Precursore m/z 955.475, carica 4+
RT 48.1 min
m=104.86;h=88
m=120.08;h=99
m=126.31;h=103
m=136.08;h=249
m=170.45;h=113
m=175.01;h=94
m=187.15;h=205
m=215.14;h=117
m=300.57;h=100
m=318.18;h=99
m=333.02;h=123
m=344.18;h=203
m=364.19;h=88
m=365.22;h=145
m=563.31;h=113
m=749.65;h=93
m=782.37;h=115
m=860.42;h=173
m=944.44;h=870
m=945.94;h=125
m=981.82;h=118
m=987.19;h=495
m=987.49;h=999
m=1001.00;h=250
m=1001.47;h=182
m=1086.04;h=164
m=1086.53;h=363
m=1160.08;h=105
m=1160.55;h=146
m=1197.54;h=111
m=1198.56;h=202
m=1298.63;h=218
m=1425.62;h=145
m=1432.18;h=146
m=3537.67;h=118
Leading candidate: TLEWATASPPAVYNFAVIPEVHDIDAFWDMKER
Conf.: fairly confident
Mods: none; Theoretical neutral mass: 3817.8450 Da; Matched intensity: 45%; Cleavages seen: 8 of 32
Annotation: 120.08: Imm-F | 136.08: Imm-Y | 187.15: a2 | 215.14: b2 | 318.18: int(FAV) | 344.18: b3 | 365.22: int(PPAV) | 563.31: y4 | 860.42: b8 | 944.44: y15++ | 1001.00: y16++ | 1086.04: y18++ | 1086.53: y18++ iso1 | 1197.54: y9

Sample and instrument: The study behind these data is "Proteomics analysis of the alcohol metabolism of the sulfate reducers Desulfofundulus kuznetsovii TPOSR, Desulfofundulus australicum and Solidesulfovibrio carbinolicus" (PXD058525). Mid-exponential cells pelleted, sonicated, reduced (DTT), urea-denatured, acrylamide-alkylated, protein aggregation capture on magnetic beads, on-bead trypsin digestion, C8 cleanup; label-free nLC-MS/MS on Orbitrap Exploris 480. Recorded for this sample: material: cells; genotype: wild type; treatment: electron donor: ethanol; dose: 20 mM; medium: sulfate basal medium with cobalt and vitamin B12; time: mid-exponential phase. enzyme=trypsin. Tandem mass spectra were obtained on Orbitrap Exploris 480 by means of HCD fragmentation.